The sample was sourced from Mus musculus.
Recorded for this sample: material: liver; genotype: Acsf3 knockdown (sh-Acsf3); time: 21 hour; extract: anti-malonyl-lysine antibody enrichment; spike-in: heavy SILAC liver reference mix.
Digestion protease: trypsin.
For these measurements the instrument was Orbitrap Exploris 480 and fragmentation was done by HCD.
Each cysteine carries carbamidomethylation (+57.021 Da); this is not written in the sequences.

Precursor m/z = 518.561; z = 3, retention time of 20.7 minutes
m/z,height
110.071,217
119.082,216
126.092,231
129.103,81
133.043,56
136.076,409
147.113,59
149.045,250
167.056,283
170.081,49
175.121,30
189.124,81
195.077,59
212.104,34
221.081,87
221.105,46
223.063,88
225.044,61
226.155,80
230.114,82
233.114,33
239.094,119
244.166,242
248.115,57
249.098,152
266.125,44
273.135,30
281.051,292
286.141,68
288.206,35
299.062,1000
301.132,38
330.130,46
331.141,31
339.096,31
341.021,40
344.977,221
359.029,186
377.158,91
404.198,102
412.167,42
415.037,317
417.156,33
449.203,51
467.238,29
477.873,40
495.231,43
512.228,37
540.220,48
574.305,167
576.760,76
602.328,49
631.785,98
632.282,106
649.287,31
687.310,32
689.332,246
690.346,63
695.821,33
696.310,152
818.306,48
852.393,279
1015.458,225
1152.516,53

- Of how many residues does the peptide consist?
  11 amino acid residues.

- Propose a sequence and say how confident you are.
  TQQHYYDK[Malonyl]CPK
Estimated confidence: secure

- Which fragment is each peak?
  immonium H	110.071
y1-H2O	129.103
immonium C(cam)	133.043
immonium Y	136.076
y1	147.113
b2-H2O	212.104
y2-H2O	226.155
b2	230.114
y2	244.166
y4-NH3^2	301.132
y3	404.198
a4	467.238
b4	495.231

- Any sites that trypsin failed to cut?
  No missed sites.

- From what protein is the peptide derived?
  Glycogen phosphorylase, liver form (Pygl, Q9ET01), residues 71 to 81.

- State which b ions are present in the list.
  b2 and b4.

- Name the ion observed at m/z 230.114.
  m/z 230.114 is b2: the first 2 residues (TQ), charge 1+.